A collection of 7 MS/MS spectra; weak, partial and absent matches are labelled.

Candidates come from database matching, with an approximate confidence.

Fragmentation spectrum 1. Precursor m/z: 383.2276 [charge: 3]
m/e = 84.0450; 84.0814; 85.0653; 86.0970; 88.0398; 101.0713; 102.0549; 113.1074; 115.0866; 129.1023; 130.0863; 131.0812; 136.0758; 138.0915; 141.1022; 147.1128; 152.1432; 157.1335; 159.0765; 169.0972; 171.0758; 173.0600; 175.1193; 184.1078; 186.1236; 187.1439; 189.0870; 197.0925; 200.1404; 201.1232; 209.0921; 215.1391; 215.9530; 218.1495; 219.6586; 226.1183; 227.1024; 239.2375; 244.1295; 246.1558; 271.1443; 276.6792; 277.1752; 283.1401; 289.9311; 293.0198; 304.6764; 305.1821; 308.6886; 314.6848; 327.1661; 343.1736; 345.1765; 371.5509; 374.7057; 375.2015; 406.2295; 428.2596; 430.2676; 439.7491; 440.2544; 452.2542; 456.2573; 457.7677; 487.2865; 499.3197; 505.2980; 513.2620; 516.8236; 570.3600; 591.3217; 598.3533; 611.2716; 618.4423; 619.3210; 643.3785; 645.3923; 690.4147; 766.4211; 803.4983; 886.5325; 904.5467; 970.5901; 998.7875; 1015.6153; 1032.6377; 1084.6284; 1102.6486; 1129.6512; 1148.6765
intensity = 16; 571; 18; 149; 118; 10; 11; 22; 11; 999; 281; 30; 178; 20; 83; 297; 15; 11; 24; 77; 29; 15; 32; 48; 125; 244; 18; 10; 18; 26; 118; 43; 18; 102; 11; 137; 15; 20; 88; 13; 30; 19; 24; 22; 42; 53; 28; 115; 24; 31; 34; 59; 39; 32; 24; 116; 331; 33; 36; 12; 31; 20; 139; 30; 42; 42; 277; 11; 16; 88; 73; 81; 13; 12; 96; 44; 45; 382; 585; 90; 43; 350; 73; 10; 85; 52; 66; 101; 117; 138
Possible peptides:
1. DKTIK(+57.02)VTSAK: 0.90
Share of listed intensity explained: 57%; Backbone bonds with an ion: 9 of 9; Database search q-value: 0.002
Peaks accounted for:
84.0814 → immonium K-NH3
86.0970 → immonium L/I
88.0398 → a1
129.1023 → y1-H2O
130.0863 → y1-NH3
147.1128 → y1
200.1404 → y2-H2O
201.1232 → y2-NH3
218.1495 → y2
226.1183 → b2-H2O
227.1024 → b2-NH3
244.1295 → b2
305.1821 → y3
327.1661 → b3-H2O
345.1765 → b3
406.2295 → y4
440.2544 → b4-H2O
487.2865 → y5-H2O
505.2980 → y5
516.8236 → y9++
643.3785 → b5
690.4147 → y6
803.4983 → y7
886.5325 → y8-H2O
904.5467 → y8
1015.6153 → y9-NH3
1032.6377 → y9

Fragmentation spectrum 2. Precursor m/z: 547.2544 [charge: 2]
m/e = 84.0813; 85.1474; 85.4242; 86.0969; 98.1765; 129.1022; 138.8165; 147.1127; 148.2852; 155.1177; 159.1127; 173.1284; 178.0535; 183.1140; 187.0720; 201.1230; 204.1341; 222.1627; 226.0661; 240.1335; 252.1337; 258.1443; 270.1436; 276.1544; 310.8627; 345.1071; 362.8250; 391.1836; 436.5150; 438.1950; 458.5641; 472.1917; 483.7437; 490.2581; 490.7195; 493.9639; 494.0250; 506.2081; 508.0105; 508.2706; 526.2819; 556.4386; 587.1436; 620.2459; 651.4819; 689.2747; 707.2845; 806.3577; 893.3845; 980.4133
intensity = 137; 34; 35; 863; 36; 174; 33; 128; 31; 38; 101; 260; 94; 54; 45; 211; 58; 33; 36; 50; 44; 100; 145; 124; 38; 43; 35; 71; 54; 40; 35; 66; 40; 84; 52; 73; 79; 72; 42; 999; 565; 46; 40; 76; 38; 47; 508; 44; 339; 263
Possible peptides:
1. LSSVSNN(+0.98)DEK: 0.95
Share of listed intensity explained: 56%; Backbone bonds with an ion: 9 of 9; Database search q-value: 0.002
Peaks accounted for:
84.0813 → immonium K-NH3
86.0969 → immonium L/I
129.1022 → y1-H2O
147.1127 → y1
173.1284 → a2
183.1140 → b2-H2O
201.1230 → b2
258.1443 → y2-H2O
270.1436 → b3-H2O
276.1544 → y2
391.1836 → y3
438.1950 → y8-H2O++
490.7195 → y9++
506.2081 → y4
620.2459 → y5
689.2747 → y6-H2O
707.2845 → y6
806.3577 → y7
893.3845 → y8
980.4133 → y9

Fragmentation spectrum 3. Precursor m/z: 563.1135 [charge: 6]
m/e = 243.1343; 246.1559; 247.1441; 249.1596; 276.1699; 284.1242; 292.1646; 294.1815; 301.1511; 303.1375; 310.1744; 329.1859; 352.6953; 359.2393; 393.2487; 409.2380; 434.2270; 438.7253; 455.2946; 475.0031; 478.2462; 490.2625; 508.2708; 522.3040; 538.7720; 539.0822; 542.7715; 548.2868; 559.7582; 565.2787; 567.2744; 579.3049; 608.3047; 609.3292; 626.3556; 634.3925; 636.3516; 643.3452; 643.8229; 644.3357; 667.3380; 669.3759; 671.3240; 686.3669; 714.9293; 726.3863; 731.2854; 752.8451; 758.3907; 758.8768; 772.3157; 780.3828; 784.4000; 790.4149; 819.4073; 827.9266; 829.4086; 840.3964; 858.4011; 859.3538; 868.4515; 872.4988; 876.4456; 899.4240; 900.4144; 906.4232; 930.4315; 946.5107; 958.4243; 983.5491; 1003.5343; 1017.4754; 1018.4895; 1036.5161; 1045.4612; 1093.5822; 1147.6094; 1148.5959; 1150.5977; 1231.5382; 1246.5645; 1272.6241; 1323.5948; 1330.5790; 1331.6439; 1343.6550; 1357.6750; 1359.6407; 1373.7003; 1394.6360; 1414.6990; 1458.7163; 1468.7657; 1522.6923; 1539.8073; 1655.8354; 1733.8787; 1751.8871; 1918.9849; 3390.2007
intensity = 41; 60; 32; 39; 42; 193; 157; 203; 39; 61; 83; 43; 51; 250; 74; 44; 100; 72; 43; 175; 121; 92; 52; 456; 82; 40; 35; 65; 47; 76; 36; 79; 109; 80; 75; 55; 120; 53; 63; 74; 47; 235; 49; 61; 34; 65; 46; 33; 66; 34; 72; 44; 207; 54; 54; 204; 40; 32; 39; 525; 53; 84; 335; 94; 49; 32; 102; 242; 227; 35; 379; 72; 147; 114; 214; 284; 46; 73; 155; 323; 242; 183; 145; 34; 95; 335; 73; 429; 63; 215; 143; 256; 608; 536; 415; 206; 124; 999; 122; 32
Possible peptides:
1. YKWSVSGDREDAAGVPDAPSHFQHTAGLVFK isolated at M+1: 0.99
Share of listed intensity explained: 35%; Backbone bonds with an ion: 15 of 30; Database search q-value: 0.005
Peaks accounted for:
276.1699 → y2-H2O
284.1242 → internal-PDA
292.1646 → b2
294.1815 → y2
393.2487 → y3
478.2462 → b3
490.2625 → y13+++
565.2787 → b4
634.3925 → y6
686.3669 → y12++
752.8451 → b14-H2O++
819.4073 → y15-NH3++
827.9266 → y15++
872.4988 → y8
876.4456 → y16++
1323.5948 → b11
1394.6360 → b12
1468.7657 → y13
1522.6923 → b14
1539.8073 → y14
1733.8787 → y16-H2O
1751.8871 → y16

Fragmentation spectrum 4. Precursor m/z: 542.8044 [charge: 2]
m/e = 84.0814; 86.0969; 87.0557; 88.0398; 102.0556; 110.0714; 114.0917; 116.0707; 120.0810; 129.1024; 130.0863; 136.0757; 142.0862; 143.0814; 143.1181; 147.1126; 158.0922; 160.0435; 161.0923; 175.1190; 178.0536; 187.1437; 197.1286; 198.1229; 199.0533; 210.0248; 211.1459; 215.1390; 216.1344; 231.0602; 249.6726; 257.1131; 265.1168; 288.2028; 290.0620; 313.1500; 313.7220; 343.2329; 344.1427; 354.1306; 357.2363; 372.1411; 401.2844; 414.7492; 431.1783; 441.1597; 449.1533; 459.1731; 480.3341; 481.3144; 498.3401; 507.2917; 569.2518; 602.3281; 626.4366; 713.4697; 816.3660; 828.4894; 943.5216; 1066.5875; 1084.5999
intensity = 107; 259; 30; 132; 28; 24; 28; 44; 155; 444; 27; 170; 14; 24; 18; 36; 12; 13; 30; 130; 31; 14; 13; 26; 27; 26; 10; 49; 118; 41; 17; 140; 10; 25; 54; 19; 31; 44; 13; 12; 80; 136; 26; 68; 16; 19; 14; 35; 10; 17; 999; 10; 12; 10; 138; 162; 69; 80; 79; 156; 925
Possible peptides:
1. (+27.99)-IDDSKPILR: 0.90
Share of listed intensity explained: 71%; Backbone bonds with an ion: 8 of 8; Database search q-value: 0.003
Peaks accounted for:
84.0814 → immonium K-NH3
86.0969 → immonium L/I
88.0398 → immonium D
114.0917 → a1
142.0862 → b1
158.0922 → y1-NH3
175.1190 → y1
198.1229 → internal-SK-H2O
211.1459 → internal-PI
216.1344 → internal-SK
231.0602 → internal-DD
249.6726 → y4++
257.1131 → b2
288.2028 → y2
313.7220 → y5++
344.1427 → a3
354.1306 → b3-H2O
357.2363 → y6++
372.1411 → b3
401.2844 → y3
414.7492 → y7++
431.1783 → a4
441.1597 → b4-H2O
459.1731 → b4
481.3144 → y4-NH3
498.3401 → y4
569.2518 → b5-H2O
626.4366 → y5
713.4697 → y6
828.4894 → y7
943.5216 → y8
1084.5999 → p

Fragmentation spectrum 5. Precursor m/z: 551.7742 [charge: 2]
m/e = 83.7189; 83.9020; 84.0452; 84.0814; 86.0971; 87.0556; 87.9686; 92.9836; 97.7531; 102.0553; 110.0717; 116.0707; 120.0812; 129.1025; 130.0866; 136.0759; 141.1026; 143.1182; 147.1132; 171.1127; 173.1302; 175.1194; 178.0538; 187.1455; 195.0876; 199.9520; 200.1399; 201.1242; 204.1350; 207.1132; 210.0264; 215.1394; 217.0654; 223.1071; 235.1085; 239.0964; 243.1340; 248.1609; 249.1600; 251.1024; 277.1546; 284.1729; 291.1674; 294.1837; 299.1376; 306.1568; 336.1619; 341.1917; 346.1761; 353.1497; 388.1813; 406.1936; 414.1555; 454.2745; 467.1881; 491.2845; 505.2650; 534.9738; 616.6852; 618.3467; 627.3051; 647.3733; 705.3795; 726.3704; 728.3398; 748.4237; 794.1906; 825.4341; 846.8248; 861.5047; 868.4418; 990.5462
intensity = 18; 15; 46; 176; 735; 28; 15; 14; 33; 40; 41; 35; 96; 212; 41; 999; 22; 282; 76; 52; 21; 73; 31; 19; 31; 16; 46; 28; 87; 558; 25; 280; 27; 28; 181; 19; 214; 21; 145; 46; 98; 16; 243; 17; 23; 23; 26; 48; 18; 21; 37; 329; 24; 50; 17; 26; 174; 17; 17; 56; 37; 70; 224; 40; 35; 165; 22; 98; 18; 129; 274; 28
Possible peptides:
1. AYYSLVN(+0.98)SGK: 0.99
Share of listed intensity explained: 62%; Backbone bonds with an ion: 8 of 9; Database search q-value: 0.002
Peaks accounted for:
84.0814 → immonium K-NH3
86.0971 → immonium L/I
129.1025 → y1-H2O
130.0866 → y1-NH3
136.0759 → immonium Y
147.1132 → y1
173.1302 → internal-SL-CO
201.1242 → internal-SL
204.1350 → y2
207.1132 → a2
223.1071 → internal-YS-CO
235.1085 → b2
251.1024 → internal-YS
291.1674 → y3
388.1813 → y4-H2O
406.1936 → y4
505.2650 → y5
618.3467 → y6
705.3795 → y7
868.4418 → y8

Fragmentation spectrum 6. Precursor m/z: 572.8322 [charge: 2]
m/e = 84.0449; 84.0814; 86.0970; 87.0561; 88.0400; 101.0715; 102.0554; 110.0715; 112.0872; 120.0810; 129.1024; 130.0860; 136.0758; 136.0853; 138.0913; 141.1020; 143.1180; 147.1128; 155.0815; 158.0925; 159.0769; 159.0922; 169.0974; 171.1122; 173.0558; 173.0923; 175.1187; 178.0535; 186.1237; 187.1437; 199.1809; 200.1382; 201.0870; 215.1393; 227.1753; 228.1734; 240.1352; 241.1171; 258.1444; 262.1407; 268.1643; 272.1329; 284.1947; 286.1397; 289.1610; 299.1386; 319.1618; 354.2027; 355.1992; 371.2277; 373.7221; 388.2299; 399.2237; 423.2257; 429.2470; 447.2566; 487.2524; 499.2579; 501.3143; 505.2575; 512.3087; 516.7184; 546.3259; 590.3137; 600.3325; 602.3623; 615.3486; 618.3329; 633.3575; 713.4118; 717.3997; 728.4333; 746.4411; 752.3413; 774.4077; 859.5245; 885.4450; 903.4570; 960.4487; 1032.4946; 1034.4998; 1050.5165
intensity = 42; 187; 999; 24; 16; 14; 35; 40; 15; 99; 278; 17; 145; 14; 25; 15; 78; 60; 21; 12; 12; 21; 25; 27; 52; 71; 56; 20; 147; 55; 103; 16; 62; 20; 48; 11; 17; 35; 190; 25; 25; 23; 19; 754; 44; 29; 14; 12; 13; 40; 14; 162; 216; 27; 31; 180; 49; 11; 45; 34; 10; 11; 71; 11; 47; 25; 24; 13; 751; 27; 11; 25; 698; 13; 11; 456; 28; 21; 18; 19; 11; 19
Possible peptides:
1. DGLLISVKD(+57.02)K: 0.45
2. DGLLISVK(+57.02)DK: 0.30
Too few site-determining ions to place the modification firmly.
Peaks accounted for, assuming the first:
84.0814 → immonium K-NH3
86.0970 → immonium L/I
88.0400 → a1
129.1024 → y1-H2O
130.0860 → y1-NH3
143.1180 → internal-GL-CO
147.1128 → y1
171.1122 → internal-GL
173.0558 → b2
199.1809 → internal-LL-CO
227.1753 → internal-LL
258.1444 → a3
284.1947 → internal-GLL
286.1397 → b3
319.1618 → y2
371.2277 → a4
373.7221 → y6++
399.2237 → b4
429.2470 → y3-H2O
447.2566 → y3
487.2524 → internal-SVKD(+57.02)
512.3087 → b5
546.3259 → y4
615.3486 → y5-H2O
633.3575 → y5
728.4333 → y6-H2O
746.4411 → y6
859.5245 → y7

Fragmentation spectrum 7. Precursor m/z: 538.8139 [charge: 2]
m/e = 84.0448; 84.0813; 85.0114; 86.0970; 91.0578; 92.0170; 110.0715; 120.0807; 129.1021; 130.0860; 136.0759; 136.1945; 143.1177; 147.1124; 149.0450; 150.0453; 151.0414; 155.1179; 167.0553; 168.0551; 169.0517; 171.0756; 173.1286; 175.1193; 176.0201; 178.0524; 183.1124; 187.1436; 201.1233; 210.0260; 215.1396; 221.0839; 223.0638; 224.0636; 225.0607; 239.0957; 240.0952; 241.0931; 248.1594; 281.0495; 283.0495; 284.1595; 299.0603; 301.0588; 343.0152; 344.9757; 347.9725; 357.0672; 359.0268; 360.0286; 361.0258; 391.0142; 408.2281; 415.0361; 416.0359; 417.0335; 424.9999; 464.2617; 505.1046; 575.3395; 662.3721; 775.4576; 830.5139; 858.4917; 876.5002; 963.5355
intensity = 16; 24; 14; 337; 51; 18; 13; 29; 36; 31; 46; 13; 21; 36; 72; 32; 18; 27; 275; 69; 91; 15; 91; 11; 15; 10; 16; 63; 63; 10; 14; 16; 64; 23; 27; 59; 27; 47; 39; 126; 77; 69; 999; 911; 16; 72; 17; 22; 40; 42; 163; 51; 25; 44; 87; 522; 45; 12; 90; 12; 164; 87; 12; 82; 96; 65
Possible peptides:
1. LSTLSS(+27.99)LVTK: 0.80
Peaks accounted for:
84.0813 → immonium K-NH3
86.0970 → immonium L/I
129.1021 → y1-H2O
130.0860 → y1-NH3
147.1124 → y1
173.1286 → a2
183.1124 → b2-H2O
201.1233 → b2
248.1594 → y2
284.1595 → b3-H2O
575.3395 → y5
662.3721 → y6
775.4576 → y7
858.4917 → y8-H2O
876.5002 → y8
963.5355 → y9

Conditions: The sample under study is from Flavobacterium johnsoniae. Protease for the digest: trypsin. Acquired on Q Exactive Plus. Fragments with a clear isotope pattern were recalculated as singly charged ions.